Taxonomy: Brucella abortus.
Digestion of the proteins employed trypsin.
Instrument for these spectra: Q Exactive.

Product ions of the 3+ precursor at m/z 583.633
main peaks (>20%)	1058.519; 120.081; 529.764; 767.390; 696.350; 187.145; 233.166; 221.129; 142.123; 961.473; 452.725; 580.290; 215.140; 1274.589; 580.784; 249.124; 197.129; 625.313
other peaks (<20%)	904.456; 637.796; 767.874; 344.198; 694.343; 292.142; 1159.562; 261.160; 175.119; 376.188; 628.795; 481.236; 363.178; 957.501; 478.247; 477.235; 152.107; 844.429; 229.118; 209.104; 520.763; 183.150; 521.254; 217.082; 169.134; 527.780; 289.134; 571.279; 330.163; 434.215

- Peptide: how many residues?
  The peptide is 16 residues long.

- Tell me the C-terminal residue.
  Arginine, written R.

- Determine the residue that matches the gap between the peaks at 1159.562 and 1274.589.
  Gap 115.027: aspartate (D), residue mass 115.027.

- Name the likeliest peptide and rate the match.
  ITFIDTPGHAAFTAMR
Confidence: firm, 99%

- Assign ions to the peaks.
  175.119: y1 +R, 478.247: y4 +TAM, 625.313: y5 +F, 696.350: y6 +A, 767.390: y7 +A, 904.456: y8 +H, 452.725: y8^2, 961.473: y9 +G, 481.236: y9^2, 1058.519: y10 +P, 529.764: y10^2, 1159.562: y11 +T, 580.290: y11^2, 1274.589: y12 +D, 637.796: y12^2, 694.343: y13^2 +I, 767.874: y14^2 +F, 215.140: b2 +IT, 289.134: y2-NH3, 520.763: y10-H2O^2, 521.254: y10-NH3^2, 571.279: y11-H2O^2, 628.795: y12-H2O^2, 197.129: b2-H2O, 344.198: b3-H2O, 187.145: a2, 209.104: int(HA), 217.082: int(DT), 221.129: int(TF-CO), 229.118: int(ID), 233.166: int(FI-CO), 249.124: int(TF), 261.160: int(FI), 292.142: int(PGH), 363.178: int(PGHA), 376.188: int(FID), 434.215: int(PGHAA), 477.235: int(TFID), 120.081: Imm-F

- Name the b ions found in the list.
  b2.